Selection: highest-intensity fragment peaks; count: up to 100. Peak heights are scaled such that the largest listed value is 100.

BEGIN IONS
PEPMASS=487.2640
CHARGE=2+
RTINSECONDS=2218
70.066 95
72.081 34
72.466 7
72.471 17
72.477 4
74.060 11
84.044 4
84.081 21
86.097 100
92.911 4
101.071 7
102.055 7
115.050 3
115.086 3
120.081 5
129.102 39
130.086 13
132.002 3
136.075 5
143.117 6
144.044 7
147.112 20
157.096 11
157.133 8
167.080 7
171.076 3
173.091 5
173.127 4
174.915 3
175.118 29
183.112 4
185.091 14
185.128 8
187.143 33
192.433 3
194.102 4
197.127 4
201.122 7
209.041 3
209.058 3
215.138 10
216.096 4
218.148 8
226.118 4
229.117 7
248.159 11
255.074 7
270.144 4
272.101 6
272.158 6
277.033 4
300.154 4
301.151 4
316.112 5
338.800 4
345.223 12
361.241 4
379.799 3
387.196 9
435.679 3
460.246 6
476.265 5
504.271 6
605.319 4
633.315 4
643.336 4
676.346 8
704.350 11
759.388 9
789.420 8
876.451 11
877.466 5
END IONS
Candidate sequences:
#1 PSLAEDLTK [90%]
Mods: none
Formula: C42H72N10O16
Monoisotopic mass: 972.5128 Da
Mass error: +0.7 ppm
Cleavages seen: 8 of 8
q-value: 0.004
Source protein: TonB protein (NITMOv2_3698, A0A0K2GGK2)
Position in protein: 193-201
Organism: Nitrospira moscoviensis
Observed mass: 972.513 Da
Stretches of unproven order: none
Peak assignments:
P immonium 70.066
T immonium 74.060
E-H2O immonium 84.044
K-NH3 immonium 84.081
L/I immonium 86.097
E immonium 102.055
y1-H2O 129.102
y1-NH3 130.086
y1 147.112
a2 157.096
internal LA-CO 157.133
b2-H2O 167.080
internal SL-CO 173.127
internal SL-H2O 183.112
b2 185.091
internal LA 185.128
internal LT-CO 187.143
internal LT-H2O 197.127
internal SL 201.122
internal LT 215.138
internal DL 229.117
y2 248.159
internal SLA 272.158
internal AED 316.112
y3 361.241
y4 476.265
y5 605.319
y6 676.346
y7 789.420
y8 876.451

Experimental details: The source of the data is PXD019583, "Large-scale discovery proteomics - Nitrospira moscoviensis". The biological source of the sample is Nitrospira moscoviensis. Experimental condition: run type: fraction series; strain: M-1; genome: NZ_CP011801.1; material: cells; medium: NOB mineral salts medium with nitrite; setting: membrane bioreactor, steady state; extract: soluble protein fraction, high pH reversed-phase fractionated; fraction: high pH fraction 2. The enzyme used for digestion was trypsin. Instrument used: Q Exactive.